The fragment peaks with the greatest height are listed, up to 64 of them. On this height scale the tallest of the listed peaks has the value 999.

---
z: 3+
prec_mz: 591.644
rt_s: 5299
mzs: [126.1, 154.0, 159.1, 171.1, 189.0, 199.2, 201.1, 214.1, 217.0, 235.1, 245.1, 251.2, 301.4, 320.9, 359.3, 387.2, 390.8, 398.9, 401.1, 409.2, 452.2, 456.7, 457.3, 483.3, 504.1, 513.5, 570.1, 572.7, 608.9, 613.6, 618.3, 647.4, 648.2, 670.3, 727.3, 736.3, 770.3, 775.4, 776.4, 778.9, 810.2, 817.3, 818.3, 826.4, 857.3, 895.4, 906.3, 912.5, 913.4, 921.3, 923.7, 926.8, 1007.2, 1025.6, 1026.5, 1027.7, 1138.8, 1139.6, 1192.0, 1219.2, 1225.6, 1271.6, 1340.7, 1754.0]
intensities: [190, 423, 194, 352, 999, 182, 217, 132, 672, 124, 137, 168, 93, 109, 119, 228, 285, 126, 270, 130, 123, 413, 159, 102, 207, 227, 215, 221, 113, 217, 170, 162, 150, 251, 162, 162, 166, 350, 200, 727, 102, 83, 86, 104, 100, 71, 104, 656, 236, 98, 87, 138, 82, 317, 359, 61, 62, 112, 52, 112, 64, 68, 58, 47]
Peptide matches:
1. SESEDSILHQLFIVR	very high, 99%
Modifications: none
Formula: C78H125N21O26
Calculated mass: 1771.9105 Da
Explained intensity: 48%
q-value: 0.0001
Precursor neutral mass: 1771.910 Da
Order not fixed by the main ion series: S1-E2, S3-E4, L11-F12, I13-R15
Interpreted peaks: 189.0 [a2] | 217.0 [b2] | 387.2 [y3] | 409.2 [y10+++] | 456.7 [y7++] | 513.5 [y8++] | 570.1 [y9++] | 613.6 [y10++] | 647.4 [y5] | 770.3 [y13-NH3++ or y13-H2O++] | 775.4 [y6] | 776.4 [y6 iso1] | 778.9 [y13++] | 895.4 [y7-NH3] | 912.5 [y7] | 913.4 [y7 iso1] | 1025.6 [y8] | 1138.8 [y9] | 1225.6 [y10] | 1340.7 [y11]

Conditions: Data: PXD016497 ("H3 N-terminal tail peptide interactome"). The sample was obtained from Xenopus laevis. Experimental condition: material: egg extract; extract: biotinylated H3.3 N-terminal tail peptide pull-down, streptavidin beads. Proteins were proteolysed with trypsin. Measured on Orbitrap Fusion (HCD). Fragment tolerance: 0.5 m/z.